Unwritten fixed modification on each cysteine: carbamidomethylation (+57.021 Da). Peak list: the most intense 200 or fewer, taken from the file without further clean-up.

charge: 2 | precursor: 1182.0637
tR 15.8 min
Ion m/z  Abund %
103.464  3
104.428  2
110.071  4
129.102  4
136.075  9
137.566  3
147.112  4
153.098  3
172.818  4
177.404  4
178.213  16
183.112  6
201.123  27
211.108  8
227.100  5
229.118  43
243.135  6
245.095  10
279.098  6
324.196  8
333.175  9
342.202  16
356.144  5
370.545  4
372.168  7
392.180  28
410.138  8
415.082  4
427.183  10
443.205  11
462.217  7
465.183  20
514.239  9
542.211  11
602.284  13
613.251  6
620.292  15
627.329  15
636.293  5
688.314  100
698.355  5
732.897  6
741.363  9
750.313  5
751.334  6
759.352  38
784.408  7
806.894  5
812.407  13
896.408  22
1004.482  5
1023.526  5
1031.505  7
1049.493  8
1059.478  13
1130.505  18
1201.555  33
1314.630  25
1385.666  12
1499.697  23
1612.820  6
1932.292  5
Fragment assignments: 147.112 = y1 +K; 333.175 = y3 +AD; 462.217 = y4 +E; 688.314 = y6 +PE; 759.352 = y7 +A; 896.408 = y8 +H; 1059.478 = y9 +Y; 1130.505 = y10 +A; 1201.555 = y11 +A; 1314.630 = y12 +L; 1385.666 = y13 +A; 1499.697 = y14 +N; 806.894 = y15++ +L; 229.118 = b2 +EV; 342.202 = b3 +I; 620.292 = b5 +YD; 751.334 = b6 +M; 1049.493 = b9 +LNA; 129.102 = y1-H2O; 741.363 = y14-H2O++; 211.108 = b2-H2O; 324.196 = b3-H2O; 602.284 = b5-H2O; 201.123 = a2; 227.100 = int(PE); 279.098 = int(YD); 356.144 = int(PEE); 372.168 = int(AYH); 392.180 = int(IYD); 410.138 = int(YDM); 427.183 = int(APEE); 443.205 = int(AAYH); 542.211 = int(PEEAD); 110.071 = imm. H; 136.075 = imm. Y
ID: EVIYDMLNALAAYHAPEEADK, 0.99
Modifications: none
Formula: C105H159N25O35S
Calculated monoisotopic mass: 2362.1151 Da
Intensity explained: 76%
Bond coverage: 16 of 20
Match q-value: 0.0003
Observed mass: 2362.113 Da
Order taken from the database: E1-V2, Y4-D5, P16-E17, A19-D20

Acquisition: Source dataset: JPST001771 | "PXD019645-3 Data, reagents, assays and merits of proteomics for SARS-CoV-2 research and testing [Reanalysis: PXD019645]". The sample: material: cells. The protease here was trypsin. What were the spectra measured on? Orbitrap Fusion Lumos.